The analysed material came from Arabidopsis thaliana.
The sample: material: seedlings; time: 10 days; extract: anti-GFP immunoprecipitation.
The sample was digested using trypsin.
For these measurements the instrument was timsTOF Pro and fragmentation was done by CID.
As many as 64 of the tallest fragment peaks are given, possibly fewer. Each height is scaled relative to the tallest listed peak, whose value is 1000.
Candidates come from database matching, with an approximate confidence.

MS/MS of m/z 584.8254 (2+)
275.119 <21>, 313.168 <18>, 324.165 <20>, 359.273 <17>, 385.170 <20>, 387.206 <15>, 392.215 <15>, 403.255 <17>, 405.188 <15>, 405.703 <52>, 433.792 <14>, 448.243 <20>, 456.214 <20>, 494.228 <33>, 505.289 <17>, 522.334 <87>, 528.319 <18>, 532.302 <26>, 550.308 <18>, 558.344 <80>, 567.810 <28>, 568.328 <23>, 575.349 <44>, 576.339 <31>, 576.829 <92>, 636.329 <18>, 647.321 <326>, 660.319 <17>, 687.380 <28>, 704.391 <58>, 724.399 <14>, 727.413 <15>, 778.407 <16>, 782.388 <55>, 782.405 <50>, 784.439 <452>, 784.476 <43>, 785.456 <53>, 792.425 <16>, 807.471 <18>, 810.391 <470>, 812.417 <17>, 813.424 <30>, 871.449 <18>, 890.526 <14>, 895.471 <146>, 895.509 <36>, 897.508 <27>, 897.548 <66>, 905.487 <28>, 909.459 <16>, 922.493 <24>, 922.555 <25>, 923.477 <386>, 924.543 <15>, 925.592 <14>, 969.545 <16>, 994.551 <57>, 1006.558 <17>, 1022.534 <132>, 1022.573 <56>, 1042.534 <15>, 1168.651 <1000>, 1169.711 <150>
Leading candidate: FVREDYLVK - 95%
PTMs: none
Elemental formula: C55H85N13O15
Calculated mass: 1167.6288 Da
Share of listed intensity explained: 60%
Bonds covered: 7 of 8
Measured neutral mass: 1167.636 Da
Identified fragments: {"b5++": 324.165, "y3": 359.273, "b3": 403.255, "b6++": 405.703, "y4": 522.334, "b4": 532.302, "b5": 647.321, "a6": 782.388, "b6": 810.391, "a7": 895.471, "y7-NH3": 905.487, "y7": 922.493, "b7": 923.477, "a8": 994.551, "b8": 1022.534, "prec": 1168.651}